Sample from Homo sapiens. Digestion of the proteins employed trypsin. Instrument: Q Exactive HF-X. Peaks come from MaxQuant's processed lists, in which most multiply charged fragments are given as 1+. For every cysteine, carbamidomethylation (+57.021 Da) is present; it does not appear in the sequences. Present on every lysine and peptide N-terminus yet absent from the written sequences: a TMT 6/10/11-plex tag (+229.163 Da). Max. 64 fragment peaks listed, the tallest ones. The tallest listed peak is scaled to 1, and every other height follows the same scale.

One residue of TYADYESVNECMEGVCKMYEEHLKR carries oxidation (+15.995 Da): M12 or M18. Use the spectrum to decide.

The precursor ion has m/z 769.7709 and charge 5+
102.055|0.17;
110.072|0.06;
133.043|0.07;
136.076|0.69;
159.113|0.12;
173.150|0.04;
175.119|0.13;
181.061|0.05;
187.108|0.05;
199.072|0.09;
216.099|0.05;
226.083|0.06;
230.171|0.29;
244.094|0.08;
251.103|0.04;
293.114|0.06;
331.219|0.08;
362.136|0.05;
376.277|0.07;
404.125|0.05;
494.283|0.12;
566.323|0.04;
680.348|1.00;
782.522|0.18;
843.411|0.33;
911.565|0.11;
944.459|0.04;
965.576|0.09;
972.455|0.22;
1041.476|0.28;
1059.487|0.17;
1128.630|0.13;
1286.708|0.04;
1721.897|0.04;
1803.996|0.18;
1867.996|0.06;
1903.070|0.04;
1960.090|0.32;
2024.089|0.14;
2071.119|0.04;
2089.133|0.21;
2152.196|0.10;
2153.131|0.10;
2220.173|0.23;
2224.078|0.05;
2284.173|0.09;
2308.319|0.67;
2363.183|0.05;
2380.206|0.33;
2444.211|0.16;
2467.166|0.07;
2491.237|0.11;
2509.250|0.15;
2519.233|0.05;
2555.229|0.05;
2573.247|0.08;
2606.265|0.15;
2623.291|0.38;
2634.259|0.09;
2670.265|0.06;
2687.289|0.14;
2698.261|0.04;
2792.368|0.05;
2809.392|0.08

The modification is located at M18, i.e. TYADYESVNECMEGVCKM(ox)YEEHLKR. The signal assigned to y10 at 1867.996, y12 at 2024.089 and y13 at 2153.131 is compatible with M18 and not with M12.

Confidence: almost certain
Fragment assignments: 680.348: b4, 136.076: Y immonium, 2623.291: y17-CH4SO, 843.411: b5, 2380.206: y15-CH4SO, 1960.090: y12-CH4SO, 230.171: cleaved tag, 1041.476: b7-H2O, 2220.173: y14-CH4SO, 972.455: b6, 2089.133: y13-CH4SO, 782.522: y4, 1803.996: y10-CH4SO, 1059.487: b7, 102.055: E immonium, 2444.211: y15, 2509.250: y16-CH4SO, 2687.289: y17, 2024.089: y12, 175.119: y1, 159.113: internal-SV-CO, 494.283: b2, 911.565: y5, 2153.131: y13, 2284.173: y14, 244.094: internal-NE, 2573.247: y16, 2809.392: y19-CH4SO, 331.219: b1, 133.043: C(cam) immonium, 293.114: internal-YE, 2670.265: y17-NH3, 1867.996: y10, 226.083: internal-NE-H2O, 110.072: H immonium, 216.099: internal-NE-CO, 404.125: internal-NEC, 187.108: internal-SV, 2555.229: y16-H2O, 1286.708: y8-CH4SO, 1903.070: y11-CH4SO, 944.459: a6